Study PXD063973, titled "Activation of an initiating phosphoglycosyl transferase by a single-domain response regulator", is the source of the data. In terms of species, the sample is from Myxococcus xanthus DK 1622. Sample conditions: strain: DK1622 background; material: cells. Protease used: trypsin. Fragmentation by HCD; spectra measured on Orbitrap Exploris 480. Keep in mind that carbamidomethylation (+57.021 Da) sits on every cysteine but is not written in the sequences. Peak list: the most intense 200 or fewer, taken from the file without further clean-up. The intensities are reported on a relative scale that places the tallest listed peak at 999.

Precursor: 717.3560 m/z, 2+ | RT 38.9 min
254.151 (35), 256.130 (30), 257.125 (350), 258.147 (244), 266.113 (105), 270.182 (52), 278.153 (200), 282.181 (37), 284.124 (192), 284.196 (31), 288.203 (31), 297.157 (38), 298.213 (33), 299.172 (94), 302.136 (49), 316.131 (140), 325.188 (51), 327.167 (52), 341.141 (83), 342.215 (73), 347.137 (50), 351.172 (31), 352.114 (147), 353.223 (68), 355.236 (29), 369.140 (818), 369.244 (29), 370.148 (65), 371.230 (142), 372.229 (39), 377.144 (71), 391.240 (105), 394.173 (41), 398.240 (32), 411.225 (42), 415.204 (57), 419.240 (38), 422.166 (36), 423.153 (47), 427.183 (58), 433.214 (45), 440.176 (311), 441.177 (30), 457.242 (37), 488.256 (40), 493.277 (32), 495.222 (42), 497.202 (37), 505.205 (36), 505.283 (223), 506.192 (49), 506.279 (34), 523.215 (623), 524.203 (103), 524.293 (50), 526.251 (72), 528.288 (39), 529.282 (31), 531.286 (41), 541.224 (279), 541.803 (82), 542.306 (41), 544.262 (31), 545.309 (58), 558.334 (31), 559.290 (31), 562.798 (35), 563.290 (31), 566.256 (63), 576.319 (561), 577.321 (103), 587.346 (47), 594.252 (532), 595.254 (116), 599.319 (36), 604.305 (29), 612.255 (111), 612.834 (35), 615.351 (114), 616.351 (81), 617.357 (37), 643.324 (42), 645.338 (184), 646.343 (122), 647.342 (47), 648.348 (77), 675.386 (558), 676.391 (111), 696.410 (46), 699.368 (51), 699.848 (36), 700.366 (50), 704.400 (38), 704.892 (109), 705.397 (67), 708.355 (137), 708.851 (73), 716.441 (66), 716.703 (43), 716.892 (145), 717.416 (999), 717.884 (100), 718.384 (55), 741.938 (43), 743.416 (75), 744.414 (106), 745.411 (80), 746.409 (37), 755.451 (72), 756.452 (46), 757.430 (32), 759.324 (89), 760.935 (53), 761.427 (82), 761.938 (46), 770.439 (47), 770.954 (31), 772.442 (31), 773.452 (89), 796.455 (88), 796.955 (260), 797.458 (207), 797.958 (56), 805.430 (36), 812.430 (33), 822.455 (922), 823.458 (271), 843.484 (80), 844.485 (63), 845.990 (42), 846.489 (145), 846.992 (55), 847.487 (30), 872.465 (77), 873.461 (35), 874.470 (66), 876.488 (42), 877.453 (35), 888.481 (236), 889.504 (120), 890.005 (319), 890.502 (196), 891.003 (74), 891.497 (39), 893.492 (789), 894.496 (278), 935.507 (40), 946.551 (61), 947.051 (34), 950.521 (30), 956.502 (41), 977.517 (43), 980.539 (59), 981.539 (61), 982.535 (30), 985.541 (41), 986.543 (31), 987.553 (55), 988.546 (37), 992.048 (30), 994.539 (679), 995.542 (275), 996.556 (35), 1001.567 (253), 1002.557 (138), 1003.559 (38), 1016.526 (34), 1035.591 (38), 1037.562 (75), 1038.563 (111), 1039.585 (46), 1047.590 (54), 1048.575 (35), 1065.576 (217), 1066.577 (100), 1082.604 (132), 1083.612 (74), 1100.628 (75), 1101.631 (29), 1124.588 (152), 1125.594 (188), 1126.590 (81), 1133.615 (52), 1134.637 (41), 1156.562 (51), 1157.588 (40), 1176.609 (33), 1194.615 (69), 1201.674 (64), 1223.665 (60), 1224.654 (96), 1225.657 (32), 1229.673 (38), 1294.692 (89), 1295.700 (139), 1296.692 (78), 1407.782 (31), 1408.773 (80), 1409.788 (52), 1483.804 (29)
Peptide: (-17.03)-QQEATAFVANLMK (99%)
Modifications: cyclisation to pyroglutamate on the N-terminus
Calculated monoisotopic mass: 1432.7021 Da
Precursor error: -3.2 ppm
Cleavages seen: 10 of 12
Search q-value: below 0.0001
Protein match: Uncharacterized protein (MXAN_2457, Q1D9J3)
Protein positions: 49-61
Residues whose order the peaks leave open: Q1-Q2, M12-K13
Ions assigned:
ion	m/z
y2+ +MK	278.153
y3+ +L	391.240
y4+ +N	505.283
y5+ +A	576.319
y6+ +V	675.386
y7+ +F	822.455
y8+ +A	893.492
y9+ +T	994.539
y10+ +A	1065.576
y11+ +E	1194.615
b3+ +(-17.03)-QQE	369.140
b4+ +A	440.176
b5+ +T	541.224
b6+ +A	612.255
b7+ +F	759.324
b11+	1156.562
y4-NH3+	488.256
y5-NH3+	559.290
y7-NH3+	805.430
y9-NH3+	977.517
y10-H2O++	524.293
y11-H2O+	1176.609
b3-NH3+	352.114
b4-H2O+	422.166
b4-NH3+	423.153
b5-H2O+	523.215
b5-NH3+	524.203
b6-H2O+	594.252
a3+	341.141
p-H2O++	708.355
internal-EAT-H2O	284.124
internal-ANL	299.172
internal-EAT	302.136
internal-VANL	398.240
b4+ M+1	441.177
y5+ M+1	577.321
b6-H2O+ M+1	595.254
y6+ M+1	676.391
p-H2O++ M+1	708.851
y7+ M+1	823.458
y8+ M+1	894.496
y9+ M+1	995.542
y10+ M+1	1066.577
Probably co-isolated: AANLSVAIIAVSGHVVPEMLR, 3+, precursor 716.41. Ions: b3+ 257.125, y2+ 288.203, y3+ 419.240, b5+ 457.242, y5+ 645.338, y8+ 980.539, y9+ 1037.562, y10+ 1124.588, y12+ 1294.692, y13+ 1407.782